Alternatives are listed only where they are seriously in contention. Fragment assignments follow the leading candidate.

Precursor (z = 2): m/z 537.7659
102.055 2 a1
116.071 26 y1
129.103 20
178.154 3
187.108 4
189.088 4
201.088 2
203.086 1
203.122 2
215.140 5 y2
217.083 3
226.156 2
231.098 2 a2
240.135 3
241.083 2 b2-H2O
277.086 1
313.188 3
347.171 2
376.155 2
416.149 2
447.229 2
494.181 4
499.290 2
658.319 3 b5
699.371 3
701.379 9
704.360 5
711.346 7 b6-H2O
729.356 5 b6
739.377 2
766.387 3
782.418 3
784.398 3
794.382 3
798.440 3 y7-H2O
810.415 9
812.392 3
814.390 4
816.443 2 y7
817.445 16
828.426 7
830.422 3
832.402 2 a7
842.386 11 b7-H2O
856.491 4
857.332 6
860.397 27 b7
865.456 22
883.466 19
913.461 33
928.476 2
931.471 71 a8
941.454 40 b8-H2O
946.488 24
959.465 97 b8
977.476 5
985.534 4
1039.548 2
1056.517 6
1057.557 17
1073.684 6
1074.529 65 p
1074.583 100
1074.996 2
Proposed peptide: EEDRKAMVP - 99%
Monoisotopic mass: 1073.5175 Da
Precursor error: -0.3 ppm
Explained intensity: 49%
Backbone bonds with an ion: 5 of 8
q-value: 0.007
From protein: Pre-mRNA-splicing factor ATP-dependent RNA helicase DHX16 (DHX16, O60231)
Location: 216-224
Precursor neutral mass: 1073.517 Da
Order not fixed by the main ion series: D3-K5

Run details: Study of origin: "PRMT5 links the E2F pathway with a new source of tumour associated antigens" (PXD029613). Species of origin: Homo sapiens. Recorded for this sample: strain: HCT116; material: colon cancer cells. Protease digestion: not performed. Instrument | Orbitrap Fusion Lumos.